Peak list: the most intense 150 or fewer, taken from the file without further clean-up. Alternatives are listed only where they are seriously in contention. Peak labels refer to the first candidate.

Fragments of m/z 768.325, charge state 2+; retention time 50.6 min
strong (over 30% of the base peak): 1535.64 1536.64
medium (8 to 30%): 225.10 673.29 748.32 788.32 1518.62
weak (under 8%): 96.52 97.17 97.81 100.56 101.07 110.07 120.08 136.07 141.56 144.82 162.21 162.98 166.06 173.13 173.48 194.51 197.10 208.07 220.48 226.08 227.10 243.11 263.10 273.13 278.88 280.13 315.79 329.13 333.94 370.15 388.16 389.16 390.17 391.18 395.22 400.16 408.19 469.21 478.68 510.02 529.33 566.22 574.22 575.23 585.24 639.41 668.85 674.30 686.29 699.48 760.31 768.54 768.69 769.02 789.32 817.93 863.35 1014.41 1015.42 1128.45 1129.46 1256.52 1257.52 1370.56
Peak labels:
280.13  y2
408.19  y3
748.32  y6
863.35  y7
225.10  b2
388.16  b3
574.22  b5
673.29  b6
788.32  b7
1014.41  b9
1128.45  b10
1256.52  b11
1370.56  b12
263.10  y2-NH3
390.17  y3-H2O
370.15  b3-H2O
197.10  a2
1535.64  precursor
469.21  internal PENQ
101.07  immonium Q
110.07  immonium H
120.08  immonium F
136.07  immonium Y
389.16  b3 13C
575.23  b5 13C
674.30  b6 13C
789.32  b7 13C
1015.42  b9 13C
1129.46  b10 13C
1257.52  b11 13C
1536.64  precursor 13C
Possible sequences:
  SHYADVDPENQNF, probability 0.99
Modified residues: none | Monoisotopic mass: 1534.6325 Da | Explained intensity: 81% | Bond coverage: 9 of 12 | Organism: Homo sapiens | Neutral mass: 1534.635 Da

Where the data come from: Derived from Homo sapiens. No protease digestion was performed before the peptides were measured. Instrument = Orbitrap Fusion.